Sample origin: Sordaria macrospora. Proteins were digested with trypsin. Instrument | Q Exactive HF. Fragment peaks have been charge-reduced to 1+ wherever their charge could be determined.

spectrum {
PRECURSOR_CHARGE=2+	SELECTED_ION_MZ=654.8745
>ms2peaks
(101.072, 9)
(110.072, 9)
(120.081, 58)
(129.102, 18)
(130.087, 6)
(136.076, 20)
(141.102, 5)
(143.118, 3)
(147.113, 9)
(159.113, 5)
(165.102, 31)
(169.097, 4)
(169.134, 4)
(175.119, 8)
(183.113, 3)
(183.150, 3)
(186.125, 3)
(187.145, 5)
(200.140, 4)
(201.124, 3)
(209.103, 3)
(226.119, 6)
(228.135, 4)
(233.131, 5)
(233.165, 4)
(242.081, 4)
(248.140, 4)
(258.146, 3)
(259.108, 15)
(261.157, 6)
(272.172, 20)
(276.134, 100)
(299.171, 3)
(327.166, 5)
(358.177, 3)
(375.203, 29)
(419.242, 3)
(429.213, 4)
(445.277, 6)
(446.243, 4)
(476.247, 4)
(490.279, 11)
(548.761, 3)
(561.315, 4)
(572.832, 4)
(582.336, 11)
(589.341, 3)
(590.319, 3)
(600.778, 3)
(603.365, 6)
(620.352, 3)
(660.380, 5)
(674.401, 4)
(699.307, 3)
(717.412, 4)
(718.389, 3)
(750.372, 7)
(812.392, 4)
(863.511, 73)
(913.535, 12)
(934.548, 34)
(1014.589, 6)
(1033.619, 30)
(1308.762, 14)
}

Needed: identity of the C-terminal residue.
Lysine [K].

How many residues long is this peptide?
It has 12 residues.

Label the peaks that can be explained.
147.11	y1 +K
261.16	y2 +N
445.28	y4 +AL
582.34	y5 +H
863.51	y8 +PIA
934.55	y9 +A
1033.62	y10 +V
276.13	b2 +FQ
375.20	b3 +V
446.24	b4 +A
129.10	y1-H2O
130.09	y1-NH3
572.83	y11-NH3²⁺
259.11	b2-NH3
358.18	b3-NH3
429.21	b4-NH3
248.14	a2
141.10	int. AP-CO
169.10	int. AP
200.14	int. QV-CO
209.10	int. AH
228.14	int. QV
299.17	int. QVA
419.24	int. PIAH
490.28	int. PIAHA
603.37	int. PIAHAL
101.07	Q immonium
110.07	H immonium
120.08	F immonium

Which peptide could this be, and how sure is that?
FQVAPIAHALNK
Posterior probability: 99%

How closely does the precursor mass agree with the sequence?
The deviation from the calculated m/z of 654.8748 is -0.4 ppm.

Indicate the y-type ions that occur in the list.
y1, y2, y4, y5, y8, y9 and y10.

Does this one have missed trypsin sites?
The peptide contains none.

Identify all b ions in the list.
b2, b3 and b4.